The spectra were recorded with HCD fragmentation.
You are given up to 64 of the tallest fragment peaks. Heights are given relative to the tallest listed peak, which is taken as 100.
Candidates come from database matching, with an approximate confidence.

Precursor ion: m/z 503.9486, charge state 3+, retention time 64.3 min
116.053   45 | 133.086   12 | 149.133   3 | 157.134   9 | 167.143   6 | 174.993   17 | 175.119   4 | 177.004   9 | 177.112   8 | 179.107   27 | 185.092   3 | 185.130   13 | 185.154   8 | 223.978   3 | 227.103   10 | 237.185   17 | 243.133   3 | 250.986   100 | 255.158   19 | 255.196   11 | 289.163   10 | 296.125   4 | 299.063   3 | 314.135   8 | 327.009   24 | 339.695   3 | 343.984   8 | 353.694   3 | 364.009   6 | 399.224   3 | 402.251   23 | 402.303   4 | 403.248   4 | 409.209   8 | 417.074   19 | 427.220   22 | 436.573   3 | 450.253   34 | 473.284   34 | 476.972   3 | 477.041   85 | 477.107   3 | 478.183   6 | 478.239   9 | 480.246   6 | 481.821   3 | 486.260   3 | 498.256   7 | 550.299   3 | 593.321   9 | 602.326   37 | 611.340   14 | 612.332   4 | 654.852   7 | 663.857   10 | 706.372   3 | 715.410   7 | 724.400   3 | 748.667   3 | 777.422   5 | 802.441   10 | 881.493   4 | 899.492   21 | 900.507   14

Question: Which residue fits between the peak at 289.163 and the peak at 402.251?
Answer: The gap is 113.088, which matches leucine or isoleucine (L/I), residue mass 113.084.

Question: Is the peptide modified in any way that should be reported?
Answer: The answer is no.

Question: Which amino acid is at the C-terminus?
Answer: R = arginine.

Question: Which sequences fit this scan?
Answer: IAPESIPSLEALNR
Estimated confidence: 99%

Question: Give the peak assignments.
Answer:
602.326,y5
473.284,y4
450.253,y8^2+
402.251,y3
427.220,internal PESI
899.492,y8
611.340,b6
185.130,b2
289.163,y2
802.441,y7
157.134,a2
314.135,internal PES
498.256,b5
654.852,y12-NH3^2+
715.410,y6
480.246,b5-H2O
777.422,b8-H2O
881.493,y8-H2O
175.119,y1
296.125,internal PES-H2O

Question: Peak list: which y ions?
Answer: y1, y2, y3, y4, y5, y6, y7 and y8.

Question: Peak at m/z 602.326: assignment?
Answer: m/z: 602.326 | Ion: y5 | Description: the last 5 residues (EALNR), charge 1+

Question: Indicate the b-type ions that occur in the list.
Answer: b2, b5 and b6.